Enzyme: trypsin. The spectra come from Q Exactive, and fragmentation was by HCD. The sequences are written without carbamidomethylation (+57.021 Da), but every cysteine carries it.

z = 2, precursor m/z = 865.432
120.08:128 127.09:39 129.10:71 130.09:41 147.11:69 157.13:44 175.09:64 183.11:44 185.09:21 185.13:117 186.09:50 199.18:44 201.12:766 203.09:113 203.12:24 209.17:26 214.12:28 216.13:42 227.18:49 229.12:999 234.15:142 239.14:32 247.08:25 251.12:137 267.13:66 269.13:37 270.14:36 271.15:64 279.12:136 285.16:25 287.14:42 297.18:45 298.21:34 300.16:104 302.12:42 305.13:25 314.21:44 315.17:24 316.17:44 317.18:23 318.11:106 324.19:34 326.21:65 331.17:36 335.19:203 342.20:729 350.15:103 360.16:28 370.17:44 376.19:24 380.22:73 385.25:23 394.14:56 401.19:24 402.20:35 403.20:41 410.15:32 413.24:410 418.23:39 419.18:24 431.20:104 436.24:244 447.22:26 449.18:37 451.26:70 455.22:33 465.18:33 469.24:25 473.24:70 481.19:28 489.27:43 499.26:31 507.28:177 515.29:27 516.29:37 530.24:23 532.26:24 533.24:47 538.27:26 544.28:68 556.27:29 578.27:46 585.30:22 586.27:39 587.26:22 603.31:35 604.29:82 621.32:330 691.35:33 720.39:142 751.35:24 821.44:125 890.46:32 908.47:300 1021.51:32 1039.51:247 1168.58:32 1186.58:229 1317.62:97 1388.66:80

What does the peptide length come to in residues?
A total of 16 residues.

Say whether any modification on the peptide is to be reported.
No modification to report.

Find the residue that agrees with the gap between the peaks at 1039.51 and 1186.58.
The two peaks differ by 147.07; this matches phenylalanine (F), residue mass 147.07.

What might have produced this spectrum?
#1 DLIAMFMSTVNATTSK 0.99

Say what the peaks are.
  147.11 y1
  234.15 y2
  335.19 y3
  436.24 y4
  507.28 y5
  621.32 y6
  720.39 y7
  821.44 y8
  908.47 y9
  1039.51 y10
  1186.58 y11
  1317.62 y12
  1388.66 y13
  229.12 b2
  342.20 b3
  413.24 b4
  544.28 b5
  691.35 b6
  129.10 y1-H2O
  130.09 y1-NH3
  216.13 y2-H2O
  317.18 y3-H2O
  418.23 y4-H2O
  489.27 y5-H2O
  603.31 y6-H2O
  890.46 y9-H2O
  1021.51 y10-H2O
  1168.58 y11-H2O
  324.19 b3-H2O
  201.12 a2
  314.21 a3
  385.25 a4
  516.29 a5
  157.13 IA-CO internal
  175.09 AM-CO internal
  185.13 IA internal
  186.09 NA internal
  199.18 LI-CO internal
  203.09 AM internal
  214.12 VN internal
  227.18 LI internal
  251.12 MF-CO internal
  269.13 NAT-H2O internal
  279.12 MF internal
  285.16 VNA internal
  287.14 NAT internal
  298.21 LIA internal
  315.17 TVN internal
  316.17 IAM internal
  350.15 AMF internal
  402.20 STVN internal
  410.15 MFM internal
  481.19 AMFM internal
  120.08 immonium F